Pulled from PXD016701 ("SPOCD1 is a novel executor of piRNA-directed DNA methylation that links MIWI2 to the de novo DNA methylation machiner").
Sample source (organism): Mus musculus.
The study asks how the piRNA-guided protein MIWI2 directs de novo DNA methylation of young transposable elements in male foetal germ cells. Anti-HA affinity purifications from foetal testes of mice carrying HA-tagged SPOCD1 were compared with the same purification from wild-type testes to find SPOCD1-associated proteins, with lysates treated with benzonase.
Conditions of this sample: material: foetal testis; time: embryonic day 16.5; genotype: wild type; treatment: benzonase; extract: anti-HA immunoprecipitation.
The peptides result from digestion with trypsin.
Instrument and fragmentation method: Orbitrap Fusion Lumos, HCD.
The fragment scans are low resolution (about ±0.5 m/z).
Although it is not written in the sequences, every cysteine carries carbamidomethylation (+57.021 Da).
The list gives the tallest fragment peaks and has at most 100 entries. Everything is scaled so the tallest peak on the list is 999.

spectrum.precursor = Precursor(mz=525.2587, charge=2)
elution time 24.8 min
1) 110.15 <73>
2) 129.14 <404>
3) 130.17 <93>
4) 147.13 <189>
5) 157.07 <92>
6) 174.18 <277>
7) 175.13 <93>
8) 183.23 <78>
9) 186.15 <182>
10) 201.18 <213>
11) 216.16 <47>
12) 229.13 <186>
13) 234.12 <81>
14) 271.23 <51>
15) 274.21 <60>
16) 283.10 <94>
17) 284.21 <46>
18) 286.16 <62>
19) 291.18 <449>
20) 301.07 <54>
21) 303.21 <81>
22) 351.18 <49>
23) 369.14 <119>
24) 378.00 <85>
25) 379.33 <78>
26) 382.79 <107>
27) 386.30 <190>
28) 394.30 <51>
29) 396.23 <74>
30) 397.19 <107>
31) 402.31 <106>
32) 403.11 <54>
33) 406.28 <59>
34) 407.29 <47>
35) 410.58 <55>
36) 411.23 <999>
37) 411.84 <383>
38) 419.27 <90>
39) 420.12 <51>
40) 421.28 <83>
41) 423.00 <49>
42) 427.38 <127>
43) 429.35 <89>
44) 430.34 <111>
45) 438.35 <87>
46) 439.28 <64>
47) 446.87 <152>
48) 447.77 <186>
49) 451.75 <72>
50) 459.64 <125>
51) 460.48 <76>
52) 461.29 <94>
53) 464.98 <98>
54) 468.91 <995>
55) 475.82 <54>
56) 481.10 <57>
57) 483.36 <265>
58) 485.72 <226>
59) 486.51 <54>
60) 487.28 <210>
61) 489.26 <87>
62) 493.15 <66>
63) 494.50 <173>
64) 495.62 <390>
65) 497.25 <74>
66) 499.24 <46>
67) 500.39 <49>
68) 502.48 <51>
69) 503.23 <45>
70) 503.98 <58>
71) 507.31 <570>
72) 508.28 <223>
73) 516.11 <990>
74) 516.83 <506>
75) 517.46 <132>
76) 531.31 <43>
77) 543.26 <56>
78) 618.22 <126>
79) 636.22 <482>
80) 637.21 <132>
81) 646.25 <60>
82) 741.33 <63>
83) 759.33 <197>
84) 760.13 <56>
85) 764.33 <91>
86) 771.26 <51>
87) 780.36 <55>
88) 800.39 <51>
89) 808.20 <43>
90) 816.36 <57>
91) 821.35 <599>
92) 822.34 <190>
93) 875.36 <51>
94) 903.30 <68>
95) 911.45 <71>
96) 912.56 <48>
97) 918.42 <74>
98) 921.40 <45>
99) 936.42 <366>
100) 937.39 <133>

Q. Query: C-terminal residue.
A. The residue is lysine (K).

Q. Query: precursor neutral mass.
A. (m/z − 1.00728) × 2 = 1048.503 Da.

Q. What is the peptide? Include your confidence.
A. LDGKETDGSK
Assignment confidence: secure, 99%
Also possible: -

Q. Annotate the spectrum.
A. [(411.23, "y8^2"), (468.91, "y9^2"), (516.11, "precursor-H2O^2"), (821.35, "y8"), (507.31, "y5"), (636.22, "y6"), (291.18, "y3"), (129.14, "y1-H2O"), (936.42, "y9"), (508.28, "y5+i"), (201.18, "a2"), (759.33, "b7"), (386.30, "a4"), (822.34, "y8+i"), (147.13, "y1"), (229.13, "b2"), (937.39, "y9+i"), (637.21, "y6+i"), (382.79, "y7^2"), (397.19, "b4-NH3"), (764.33, "y7"), (489.26, "y5-H2O"), (234.12, "y2"), (396.23, "b4-H2O"), (918.42, "y9-H2O"), (741.33, "b7-H2O"), (286.16, "b3"), (274.21, "y3-NH3"), (406.28, "y4"), (816.36, "b8"), (543.26, "b5"), (760.13, "b7+i"), (216.16, "y2-H2O")]

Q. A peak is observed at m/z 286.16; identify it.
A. For m/z 286.16, the assignment is b3: the first 3 residues (LDG), charge 1+.